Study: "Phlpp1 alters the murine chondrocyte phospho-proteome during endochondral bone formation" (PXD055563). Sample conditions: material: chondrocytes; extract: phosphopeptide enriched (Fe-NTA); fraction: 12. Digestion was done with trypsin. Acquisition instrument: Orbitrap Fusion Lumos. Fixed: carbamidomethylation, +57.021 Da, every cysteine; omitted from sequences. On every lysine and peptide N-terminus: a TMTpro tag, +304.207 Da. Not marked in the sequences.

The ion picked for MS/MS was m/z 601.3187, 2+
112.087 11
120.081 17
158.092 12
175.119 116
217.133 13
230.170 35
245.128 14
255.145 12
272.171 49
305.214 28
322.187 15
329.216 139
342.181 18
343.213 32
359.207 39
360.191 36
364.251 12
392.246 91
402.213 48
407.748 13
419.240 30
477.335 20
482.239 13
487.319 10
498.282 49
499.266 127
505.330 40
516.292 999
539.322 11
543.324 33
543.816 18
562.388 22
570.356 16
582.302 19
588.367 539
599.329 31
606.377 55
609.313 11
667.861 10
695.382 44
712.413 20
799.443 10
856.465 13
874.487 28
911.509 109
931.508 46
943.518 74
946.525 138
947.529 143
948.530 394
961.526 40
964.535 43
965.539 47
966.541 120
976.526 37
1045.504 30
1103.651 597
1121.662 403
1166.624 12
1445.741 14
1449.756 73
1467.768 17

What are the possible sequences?
SLT[+79.9663]PPFR (prob. 0.99)

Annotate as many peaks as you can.
112.09 -> imm R-NH3, 120.08 -> imm F, 158.09 -> y1-NH3, 175.12 -> y1, 217.13 -> int PF-CO, 245.13 -> int PF, 305.21 -> cleaved tag, 322.19 -> y2, 342.18 -> int PPF, 364.25 -> a1, 392.25 -> b1, 402.21 -> y3-NH3, 419.24 -> y3, 477.34 -> a2, 487.32 -> b2-H2O, 498.28 -> y4-H2O, 499.27 -> y4-NH3, 505.33 -> b2, 516.29 -> y4, 588.37 -> b3-H3PO4, 599.33 -> y5-H3PO4, 712.41 -> y6-H3PO4

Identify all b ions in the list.
b1 and b2.

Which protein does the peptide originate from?
Protein ELYS (Ahctf1, Q8CJF7), residues 1222 to 1228.